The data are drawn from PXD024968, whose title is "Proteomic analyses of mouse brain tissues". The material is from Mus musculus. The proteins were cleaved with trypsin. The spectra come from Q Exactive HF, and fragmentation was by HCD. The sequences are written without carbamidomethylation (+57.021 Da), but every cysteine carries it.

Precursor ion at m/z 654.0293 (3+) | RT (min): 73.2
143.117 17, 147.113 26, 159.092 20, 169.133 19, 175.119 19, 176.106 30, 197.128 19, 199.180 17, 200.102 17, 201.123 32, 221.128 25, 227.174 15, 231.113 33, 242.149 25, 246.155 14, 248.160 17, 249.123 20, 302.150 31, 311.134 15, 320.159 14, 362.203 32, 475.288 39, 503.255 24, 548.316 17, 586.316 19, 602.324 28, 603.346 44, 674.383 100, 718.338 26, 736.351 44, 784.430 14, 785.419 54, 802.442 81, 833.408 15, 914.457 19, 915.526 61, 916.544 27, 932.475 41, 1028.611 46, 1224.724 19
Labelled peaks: y1 +K (147.113), y2 +T (248.160), y3 +N (362.203), y4 +L (475.288), y5 +Q (603.346), y6 +A (674.383), y7 +Q (802.442), y8 +L (915.526), y9 +L (1028.611), y11 +PV (1224.724), b2 +FT (249.123), b3 +A (320.159), b7 (736.351), b8 +P (833.408), b9 +V (932.475), y5-NH3 (586.316), y7-H2O (784.430), y7-NH3 (785.419), b2-H2O (231.113), b3-H2O (302.150), b7-H2O (718.338), b9-H2O (914.457), a2 (221.128), internal-PV-CO (169.133), internal-PV (197.128), internal-LL-CO (199.180), internal-QA (200.102), internal-VT (201.123), internal-LL (227.174), internal-LQ (242.149)
Suggested sequence: FTAVTDTPVLLQAQLNTK, very strong
Chemical formula: C88H146N22O28 | Intensity explained: 82% | Backbone bonds with an ion: 13 of 17 | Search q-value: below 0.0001 | Source protein: Nebulin (Neb, A0A571BF58) | Observed mass: 1959.066 Da | Residues the ladder does not order: F1-T2, V4-T7